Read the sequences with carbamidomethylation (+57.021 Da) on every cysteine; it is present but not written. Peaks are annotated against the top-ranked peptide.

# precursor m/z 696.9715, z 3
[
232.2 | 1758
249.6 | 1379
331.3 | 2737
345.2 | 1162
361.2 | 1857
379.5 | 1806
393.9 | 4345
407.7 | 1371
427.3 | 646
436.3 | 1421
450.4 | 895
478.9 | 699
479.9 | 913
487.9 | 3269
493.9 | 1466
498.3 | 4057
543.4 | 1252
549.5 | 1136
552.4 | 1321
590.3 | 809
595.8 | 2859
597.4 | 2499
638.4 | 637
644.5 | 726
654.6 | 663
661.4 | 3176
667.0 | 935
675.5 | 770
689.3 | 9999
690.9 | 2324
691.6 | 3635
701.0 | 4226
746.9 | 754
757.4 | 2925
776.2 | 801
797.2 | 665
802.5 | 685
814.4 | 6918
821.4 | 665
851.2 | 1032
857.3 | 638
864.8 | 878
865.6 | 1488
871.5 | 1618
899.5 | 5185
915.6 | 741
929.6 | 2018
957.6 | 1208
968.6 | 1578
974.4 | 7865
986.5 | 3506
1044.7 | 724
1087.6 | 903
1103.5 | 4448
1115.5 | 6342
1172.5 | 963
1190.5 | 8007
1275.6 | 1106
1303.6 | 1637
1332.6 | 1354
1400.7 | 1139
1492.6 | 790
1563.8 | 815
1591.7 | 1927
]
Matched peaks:
232.2 → y2 +GR
361.2 → y3 +E
498.3 → y4 +H
249.6 → y4++
597.4 → y5 +V
757.4 → y6 +C
814.4 → y7 +G
407.7 → y7++
974.4 → y8 +C
487.9 → y8++
1103.5 → y9 +E
552.4 → y9++
1190.5 → y10 +S
595.8 → y10++
1303.6 → y11 +L
1400.7 → y12 +P
701.0 → y12++
590.3 → b5
689.3 → b6 +V
345.2 → b6++
393.9 → b7++ +P
899.5 → b8 +L
450.4 → b8++
986.5 → b9 +S
493.9 → b9++
1115.5 → b10 +E
1275.6 → b11 +C
638.4 → b11++
1332.6 → b12 +G
667.0 → b12++
1492.6 → b13 +C
746.9 → b13++
1591.7 → b14 +V
864.8 → b15++ +H
929.6 → b16++ +E
797.2 → y7-NH3
543.4 → y9-H2O++
1172.5 → y10-H2O
821.4 → y14-H2O++
968.6 → b9-H2O
549.5 → b10-H2O++
661.4 → a6
690.9 → precursor-H2O+++
Potential peptides:
#1 SGERCVPLSECGCVHEGR, 0.99
Modified residues: only the fixed ones
Formula: C81H133N29O30S3
Error: -0.4 ppm
Backbone bonds with an ion: 12 of 17
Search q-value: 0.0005
From protein: IgGFc-binding protein-like (LOC110091486, A0A6J0VEL6)
Organism: Pogona vitticeps
Precursor neutral mass: 2087.893 Da
Residues the ladder does not order: S1-C5, G17-R18

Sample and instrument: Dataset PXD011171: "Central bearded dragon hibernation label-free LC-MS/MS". The material is from Pogona vitticeps. Tissue homogenized in RIPA buffer with protease inhibitors, trypsin digestion, nanoLC C18 60 min gradient, Orbitrap Fusion Lumos positive DDA, HCD with ion-trap MS2, label-free quantification, Mascot search. Protein digestion was performed with trypsin. Run on Orbitrap Fusion Lumos. Fragment tolerance: 0.5 m/z.